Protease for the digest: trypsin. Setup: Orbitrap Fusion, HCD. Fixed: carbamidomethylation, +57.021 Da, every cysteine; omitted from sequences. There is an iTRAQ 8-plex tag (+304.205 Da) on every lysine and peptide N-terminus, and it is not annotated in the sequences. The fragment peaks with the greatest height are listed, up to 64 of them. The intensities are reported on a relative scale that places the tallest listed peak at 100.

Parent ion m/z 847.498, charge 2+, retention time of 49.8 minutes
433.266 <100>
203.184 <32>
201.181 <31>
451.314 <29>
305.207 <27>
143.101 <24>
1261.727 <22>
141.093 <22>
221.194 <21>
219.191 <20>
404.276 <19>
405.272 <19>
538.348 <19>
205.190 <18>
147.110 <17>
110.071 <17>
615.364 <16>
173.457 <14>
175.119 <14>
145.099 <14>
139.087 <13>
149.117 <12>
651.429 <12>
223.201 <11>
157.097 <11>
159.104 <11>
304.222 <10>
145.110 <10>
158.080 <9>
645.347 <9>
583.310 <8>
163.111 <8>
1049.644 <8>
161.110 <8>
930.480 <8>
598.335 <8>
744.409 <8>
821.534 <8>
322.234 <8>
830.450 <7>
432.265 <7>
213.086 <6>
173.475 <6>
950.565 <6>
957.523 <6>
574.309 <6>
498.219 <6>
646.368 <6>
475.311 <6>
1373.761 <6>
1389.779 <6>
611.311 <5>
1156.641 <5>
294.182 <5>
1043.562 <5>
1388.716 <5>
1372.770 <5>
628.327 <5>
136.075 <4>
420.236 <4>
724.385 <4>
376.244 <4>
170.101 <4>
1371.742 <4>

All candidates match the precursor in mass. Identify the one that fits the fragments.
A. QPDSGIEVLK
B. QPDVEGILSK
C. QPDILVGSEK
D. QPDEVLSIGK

B, peptide QPDVEGILSK. Match counts for b and y ions: 5 for A, 13 for B, 5 for C and 6 for D.

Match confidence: 0.99
Identified fragments:
| m/z | ion |
|---|---|
| 405.272 | a1 |
| 433.266 | b1 |
| 451.314 | y1 |
| 498.219 | internal PDVEG |
| 538.348 | y2 |
| 628.327 | b3-NH3 |
| 645.347 | b3 |
| 651.429 | y3 |
| 744.409 | b4 |
| 821.534 | y5 |
| 930.480 | b6 |
| 950.565 | y6 |
| 1043.562 | b7 |
| 1049.644 | y7 |
| 1156.641 | b8 |
| 1261.727 | y9 |